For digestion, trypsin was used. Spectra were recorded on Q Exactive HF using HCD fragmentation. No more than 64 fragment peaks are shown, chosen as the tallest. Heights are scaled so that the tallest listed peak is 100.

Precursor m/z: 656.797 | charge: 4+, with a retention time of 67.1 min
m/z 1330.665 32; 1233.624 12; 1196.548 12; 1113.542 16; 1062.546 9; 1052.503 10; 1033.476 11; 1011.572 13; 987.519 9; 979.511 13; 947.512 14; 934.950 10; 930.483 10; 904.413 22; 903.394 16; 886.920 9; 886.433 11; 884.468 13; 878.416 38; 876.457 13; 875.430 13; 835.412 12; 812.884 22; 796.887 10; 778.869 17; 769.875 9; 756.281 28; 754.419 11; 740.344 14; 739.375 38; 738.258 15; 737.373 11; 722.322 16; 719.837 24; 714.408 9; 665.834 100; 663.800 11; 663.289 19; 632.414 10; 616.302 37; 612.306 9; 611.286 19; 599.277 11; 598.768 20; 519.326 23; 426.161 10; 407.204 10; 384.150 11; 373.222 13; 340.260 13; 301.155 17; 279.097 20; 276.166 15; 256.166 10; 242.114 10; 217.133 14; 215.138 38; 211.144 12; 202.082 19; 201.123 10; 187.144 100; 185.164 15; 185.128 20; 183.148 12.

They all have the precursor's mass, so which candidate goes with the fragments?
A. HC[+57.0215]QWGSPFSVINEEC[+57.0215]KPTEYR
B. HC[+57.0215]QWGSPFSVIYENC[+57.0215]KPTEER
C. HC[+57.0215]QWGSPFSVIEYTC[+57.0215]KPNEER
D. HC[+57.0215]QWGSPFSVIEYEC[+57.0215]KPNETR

The answer is HC[+57.0215]QWGSPFSVIEYEC[+57.0215]KPNETR, option D. Matched b and y ion counts: 7 for A, 8 for B, 10 for C and 13 for D.

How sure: very strong
Peaks accounted for: int. GSP at 242.114, y2 at 276.166, b3 at 426.161, y9 2+ at 598.768, y5-NH3 at 599.277, y5 at 616.302, y10 2+ at 663.289, y11 2+ at 719.837, b6 at 756.281, y13 2+ at 812.884, y14 2+ at 886.433, y7 at 904.413, y15 2+ at 934.950, y8 at 1033.476, y9 at 1196.548